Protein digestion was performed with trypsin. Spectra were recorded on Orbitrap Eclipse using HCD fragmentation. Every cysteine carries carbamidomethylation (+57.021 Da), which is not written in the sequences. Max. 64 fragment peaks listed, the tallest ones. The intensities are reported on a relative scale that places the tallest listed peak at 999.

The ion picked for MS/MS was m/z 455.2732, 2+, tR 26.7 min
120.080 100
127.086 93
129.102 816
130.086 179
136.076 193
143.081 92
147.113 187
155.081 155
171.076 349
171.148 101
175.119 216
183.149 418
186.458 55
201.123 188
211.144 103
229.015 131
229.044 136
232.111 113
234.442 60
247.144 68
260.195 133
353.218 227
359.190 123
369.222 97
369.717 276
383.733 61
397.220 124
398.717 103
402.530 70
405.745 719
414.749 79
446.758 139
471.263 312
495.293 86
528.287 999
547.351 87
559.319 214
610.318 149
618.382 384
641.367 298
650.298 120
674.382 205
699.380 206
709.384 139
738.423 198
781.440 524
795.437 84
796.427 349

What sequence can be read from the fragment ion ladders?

The neutral mass is 908.532 Da for the 2+ precursor at m/z 455.2732.

The y-ion series, read from the C-terminus, with a start of 19.018 (water plus a proton):
y1 147.113: +128.095 = K
y2 260.195: +113.082 = L/I
y ion 547.351: +287.156 = possibly M + R (order not shown)
y ion 618.382: +71.031 = A
y ion 781.440: +163.058 = Y
Remainder from the last y ion to MH+: 128.10 = K

Result: KYA[gap 287.156]LK, incomplete where a mass is shown. Leu and Ile weigh the same, so both are written L.

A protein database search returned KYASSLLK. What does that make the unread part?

287.156 Da is SSL, whose residues add up to 287.148.
Peptide mass: 908.533 Da (calculated).

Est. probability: 0.98
Identified fragments: y1-H2O = 129.102, y1-NH3 = 130.086, Imm-Y = 136.076, y1 = 147.113, y2 = 260.195, p-NH3 2+ = 446.758, y5 = 547.351, y6 = 618.382, y7 = 781.440